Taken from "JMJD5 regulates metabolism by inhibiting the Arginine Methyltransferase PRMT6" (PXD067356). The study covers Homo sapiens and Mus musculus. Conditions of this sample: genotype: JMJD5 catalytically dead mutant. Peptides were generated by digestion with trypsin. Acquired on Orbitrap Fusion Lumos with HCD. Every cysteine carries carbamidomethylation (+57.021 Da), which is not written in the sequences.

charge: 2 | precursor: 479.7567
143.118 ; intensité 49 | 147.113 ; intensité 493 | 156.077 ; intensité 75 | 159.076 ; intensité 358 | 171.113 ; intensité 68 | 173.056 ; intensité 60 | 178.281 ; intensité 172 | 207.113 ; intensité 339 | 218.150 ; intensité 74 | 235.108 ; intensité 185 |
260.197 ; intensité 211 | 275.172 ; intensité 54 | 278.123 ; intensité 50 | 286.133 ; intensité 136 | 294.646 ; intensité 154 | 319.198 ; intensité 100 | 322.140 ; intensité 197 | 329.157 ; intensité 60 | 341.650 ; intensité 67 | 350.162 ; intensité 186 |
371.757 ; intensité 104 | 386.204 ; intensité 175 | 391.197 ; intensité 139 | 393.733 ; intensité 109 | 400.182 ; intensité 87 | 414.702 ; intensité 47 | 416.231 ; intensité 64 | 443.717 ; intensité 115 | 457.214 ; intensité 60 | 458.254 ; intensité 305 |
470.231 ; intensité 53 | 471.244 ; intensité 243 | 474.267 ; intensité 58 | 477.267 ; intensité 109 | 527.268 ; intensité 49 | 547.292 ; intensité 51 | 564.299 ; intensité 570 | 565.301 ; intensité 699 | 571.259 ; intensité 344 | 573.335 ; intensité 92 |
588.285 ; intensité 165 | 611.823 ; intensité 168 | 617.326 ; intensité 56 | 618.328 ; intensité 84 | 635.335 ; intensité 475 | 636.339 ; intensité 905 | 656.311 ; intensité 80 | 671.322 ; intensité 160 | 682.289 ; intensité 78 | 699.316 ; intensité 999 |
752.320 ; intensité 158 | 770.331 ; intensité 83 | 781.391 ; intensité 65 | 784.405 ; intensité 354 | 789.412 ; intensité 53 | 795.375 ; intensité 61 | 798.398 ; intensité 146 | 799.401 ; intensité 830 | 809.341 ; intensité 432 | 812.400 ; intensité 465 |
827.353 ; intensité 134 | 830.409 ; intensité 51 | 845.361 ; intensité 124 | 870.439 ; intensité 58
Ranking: no reliable match